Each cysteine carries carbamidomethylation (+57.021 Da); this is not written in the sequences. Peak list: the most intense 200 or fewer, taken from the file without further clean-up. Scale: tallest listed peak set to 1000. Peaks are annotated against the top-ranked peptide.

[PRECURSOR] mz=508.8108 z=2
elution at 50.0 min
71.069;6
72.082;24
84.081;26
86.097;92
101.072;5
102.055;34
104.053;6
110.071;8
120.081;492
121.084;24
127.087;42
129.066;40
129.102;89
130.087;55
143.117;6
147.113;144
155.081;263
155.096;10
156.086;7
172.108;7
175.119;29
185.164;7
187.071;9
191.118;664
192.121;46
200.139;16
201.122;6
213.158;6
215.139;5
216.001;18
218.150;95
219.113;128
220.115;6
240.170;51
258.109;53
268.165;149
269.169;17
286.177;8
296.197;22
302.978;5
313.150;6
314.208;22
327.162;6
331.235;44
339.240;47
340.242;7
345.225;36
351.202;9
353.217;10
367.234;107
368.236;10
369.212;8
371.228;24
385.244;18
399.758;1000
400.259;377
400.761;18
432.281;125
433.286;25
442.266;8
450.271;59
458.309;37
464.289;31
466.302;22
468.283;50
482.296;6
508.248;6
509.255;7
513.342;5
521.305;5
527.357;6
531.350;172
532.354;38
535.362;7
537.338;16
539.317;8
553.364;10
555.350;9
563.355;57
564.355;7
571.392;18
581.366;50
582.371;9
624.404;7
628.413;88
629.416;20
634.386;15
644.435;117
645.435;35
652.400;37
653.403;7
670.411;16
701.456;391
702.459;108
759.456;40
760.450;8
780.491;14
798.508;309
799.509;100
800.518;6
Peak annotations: 72.082: Imm-V | 84.081: Imm-K-NH3 | 86.097: Imm-L/I | 120.081: Imm-F | 121.084: Imm-F M+1 | 127.087: int(PG-CO) | 129.102: y1-H2O | 130.087: y1-NH3 | 147.113: y1 | 155.081: int(PG) | 156.086: int(PG) M+1 | 185.164: int(IV-CO) | 191.118: a2 | 192.121: a2 M+1 | 200.139: y2-H2O | 201.122: y2-NH3 | 213.158: int(IV) | 215.139: int(TL) | 218.150: y2 | 219.113: b2 | 220.115: b2 M+1 | 268.165: int(PGI) | 269.169: int(PGI) M+1 | 286.177: int(TLA) | 314.208: y3-NH3 | 331.235: y3 | 367.234: int(PGIV) | 368.236: int(PGIV) M+1 | 371.228: int(GIVT) | 385.244: int(VTLA) | 399.758: y8^2+ | 400.259: y8^2+ M+1 | 400.761: y8^2+ M+2 | 432.281: y4 | 433.286: y4 M+1 | 464.289: y9-H2O^2+ | 468.283: int(PGIVT) | 513.342: y5-H2O | 531.350: y5 | 532.354: y5 M+1 | 581.366: int(PGIVTL) | 582.371: int(PGIVTL) M+1 | 644.435: y6 | 645.435: y6 M+1 | 701.456: y7 | 702.459: y7 M+1 | 780.491: y8-H2O | 798.508: y8 | 799.509: y8 M+1 | 800.518: y8 M+2
Interpretation: AFPGIVTLAK
Match probability: 0.99
Close rivals: nothing close
PTMs: none; Chemical formula: C49H81N11O12; Monoisotopic mass: 1015.6066 Da; Backbone bonds with an ion: 8 of 9; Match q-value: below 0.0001; Protein: S-adenosyl methyltransferase (FRAAL5458, Q0REL7); Residues: 40-49; Organism: Frankia alni; Precursor neutral mass: 1015.607 Da

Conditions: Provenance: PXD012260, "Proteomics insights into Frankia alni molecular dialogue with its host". The biological material was derived from Frankia alni ACN14a. Recorded for this sample: strain: ACN14a. Proteolysis: trypsin. The mass spectrometer used for acquisition was Q Exactive.